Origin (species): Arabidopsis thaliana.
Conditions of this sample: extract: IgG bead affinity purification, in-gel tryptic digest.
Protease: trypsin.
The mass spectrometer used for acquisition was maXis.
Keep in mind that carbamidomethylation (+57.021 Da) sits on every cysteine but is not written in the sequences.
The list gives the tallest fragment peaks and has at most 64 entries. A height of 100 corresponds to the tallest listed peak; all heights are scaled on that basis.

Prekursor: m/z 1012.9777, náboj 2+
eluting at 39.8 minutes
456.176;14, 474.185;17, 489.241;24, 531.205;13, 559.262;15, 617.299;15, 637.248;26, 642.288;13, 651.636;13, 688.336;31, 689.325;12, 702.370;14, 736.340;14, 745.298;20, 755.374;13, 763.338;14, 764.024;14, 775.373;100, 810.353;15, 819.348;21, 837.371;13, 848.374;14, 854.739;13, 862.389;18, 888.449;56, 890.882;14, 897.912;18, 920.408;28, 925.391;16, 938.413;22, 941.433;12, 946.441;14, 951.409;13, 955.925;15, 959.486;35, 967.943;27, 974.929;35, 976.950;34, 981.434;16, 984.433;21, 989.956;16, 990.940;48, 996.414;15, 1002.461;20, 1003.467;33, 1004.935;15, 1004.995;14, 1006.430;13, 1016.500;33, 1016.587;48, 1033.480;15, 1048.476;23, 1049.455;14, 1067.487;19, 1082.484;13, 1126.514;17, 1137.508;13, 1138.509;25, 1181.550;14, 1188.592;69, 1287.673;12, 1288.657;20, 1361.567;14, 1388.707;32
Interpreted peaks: 489.241 = y4, 617.299 = y5 +Q, 688.336 = y6 +A, 775.373 = y7 +S, 888.449 = y8 +I, 959.486 = y9 +A, 1188.592 = y11 +TQ, 1287.673 = y12 +V, 1388.707 = y13 +T, 474.185 = b4, 637.248 = b5 +Y, 837.371 = b7 +TV, 938.413 = b8 +T, 1137.508 = b10 +QA, 456.176 = b4-H2O, 819.348 = b7-H2O, 920.408 = b8-H2O, 1048.476 = b9-H2O, 1049.455 = b9-NH3
Match: NETEYTVTQAISAQEANR
Reliability: 99%
Calculated monoisotopic mass: 2023.9447 Da; Mass error: -1.9 ppm; Cleavages seen: 11 of 17; Stretches of unproven order: N1-E4, E15-R18